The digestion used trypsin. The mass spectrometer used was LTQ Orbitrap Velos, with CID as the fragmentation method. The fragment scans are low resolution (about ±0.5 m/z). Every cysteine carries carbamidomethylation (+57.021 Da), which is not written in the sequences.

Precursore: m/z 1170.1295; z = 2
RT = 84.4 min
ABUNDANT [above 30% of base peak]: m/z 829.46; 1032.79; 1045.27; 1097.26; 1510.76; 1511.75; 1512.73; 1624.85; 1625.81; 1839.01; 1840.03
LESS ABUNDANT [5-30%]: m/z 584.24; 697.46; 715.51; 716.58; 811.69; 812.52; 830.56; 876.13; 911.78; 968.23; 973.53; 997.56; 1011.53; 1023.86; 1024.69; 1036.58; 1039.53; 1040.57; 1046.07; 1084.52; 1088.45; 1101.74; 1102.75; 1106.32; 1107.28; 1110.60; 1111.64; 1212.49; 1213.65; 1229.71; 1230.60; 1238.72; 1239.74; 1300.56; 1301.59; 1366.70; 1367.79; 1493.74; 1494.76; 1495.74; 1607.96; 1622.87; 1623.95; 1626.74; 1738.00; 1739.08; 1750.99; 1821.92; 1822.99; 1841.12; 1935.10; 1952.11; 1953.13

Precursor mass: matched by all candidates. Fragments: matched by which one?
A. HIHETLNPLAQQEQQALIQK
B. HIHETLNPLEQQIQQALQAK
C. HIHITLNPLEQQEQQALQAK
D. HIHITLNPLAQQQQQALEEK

Best fit: D
Number of matched b and y ions: 11 for A, 8 for B, 14 for C and 28 for D.

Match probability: 99%
Assignments: 584.24: b5-H2O+, 697.46: b6-H2O+, 715.51: b6+, 716.58: b6+ iso1, 829.46: b7+, 830.56: b7+ iso1, 876.13: b15++, 973.53: y8+, 1011.53: a9+, 1032.79: b18++, 1039.53: b9+, 1040.57: b9+ iso1, 1045.27: y18++, 1084.52: y9-NH3+, 1097.26: b19++, 1101.74: y9+ or y19++, 1110.60: b10+, 1111.64: b10+ iso1, 1212.49: y10-NH3+, 1213.65: y10-NH3+ iso1, 1229.71: y10+, 1230.60: y10+ iso1, 1238.72: b11+, 1239.74: b11+ iso1, 1300.56: y11+, 1301.59: y11+ iso1, 1366.70: b12+, 1367.79: b12+ iso1, 1493.74: y13-NH3+, 1494.76: b13+, 1495.74: b13+ iso1, 1510.76: y13+, 1511.75: y13+ iso1, 1622.87: b14+, 1623.95: b14+ iso1, 1624.85: y14+, 1625.81: y14+ iso1, 1738.00: y15+, 1739.08: y15+ iso1, 1750.99: b15+, 1821.92: b16+, 1839.01: y16+, 1840.03: y16+ iso1, 1935.10: b17+, 1952.11: y17+, 1953.13: y17+ iso1